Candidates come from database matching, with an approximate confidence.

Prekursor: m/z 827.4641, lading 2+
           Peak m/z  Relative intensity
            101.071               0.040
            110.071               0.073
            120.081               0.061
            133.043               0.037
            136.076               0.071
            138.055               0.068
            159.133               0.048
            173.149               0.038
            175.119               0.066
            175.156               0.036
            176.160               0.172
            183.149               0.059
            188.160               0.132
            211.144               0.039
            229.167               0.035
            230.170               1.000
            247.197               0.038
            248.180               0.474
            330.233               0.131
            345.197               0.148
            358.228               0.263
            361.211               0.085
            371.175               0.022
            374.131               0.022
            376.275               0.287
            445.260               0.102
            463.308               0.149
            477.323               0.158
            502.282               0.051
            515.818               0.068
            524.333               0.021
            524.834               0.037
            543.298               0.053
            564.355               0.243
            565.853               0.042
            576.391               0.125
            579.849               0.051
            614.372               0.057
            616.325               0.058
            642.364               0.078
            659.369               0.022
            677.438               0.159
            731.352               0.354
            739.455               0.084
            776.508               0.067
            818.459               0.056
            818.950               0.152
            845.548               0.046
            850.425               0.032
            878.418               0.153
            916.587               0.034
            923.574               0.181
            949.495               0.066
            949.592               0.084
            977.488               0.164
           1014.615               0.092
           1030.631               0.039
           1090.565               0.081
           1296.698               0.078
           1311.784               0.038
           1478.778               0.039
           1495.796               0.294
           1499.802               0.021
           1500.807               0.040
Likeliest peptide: [TMT6plex]-QSGNDFVITSK[TMT6plex] (99%)
Modifications: a TMT 6/10/11-plex tag on the N-terminus and a TMT 6/10/11-plex tag on K11; Monoisotopic mass: 1652.9139 Da; Error: -0.2 ppm; Explained intensity: 56%; Taxon: Oreochromis niloticus; Neutral mass: 1652.914 Da; Order not shown by the fragments: none
Ion assignments:
* 376.28 = y1
* 463.31 = y2
* 564.36 = y3
* 677.44 = y4
* 776.51 = y5
* 923.57 = y6
* 1296.70 = y10
* 358.23 = b1
* 445.26 = b2
* 502.28 = b3
* 616.33 = b4
* 731.35 = b5
* 878.42 = b6
* 977.49 = b7
* 1090.57 = b8
* 330.23 = a1
* 850.43 = a6
* 949.50 = a7
* 818.46 = precursor-H2O²⁺
* 818.95 = precursor-NH3²⁺
* 374.13 = internal SGND
* 101.07 = imm Q
* 120.08 = imm F
* 230.17 = tag ion

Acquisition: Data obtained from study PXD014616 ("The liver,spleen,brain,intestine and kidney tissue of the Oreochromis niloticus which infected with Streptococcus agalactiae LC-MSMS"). Sample from Oreochromis niloticus niloticus. Sample conditions: fraction: 10. Enzymatic digestion was performed using trypsin. Note that the data were acquired on Q Exactive with HCD fragmentation.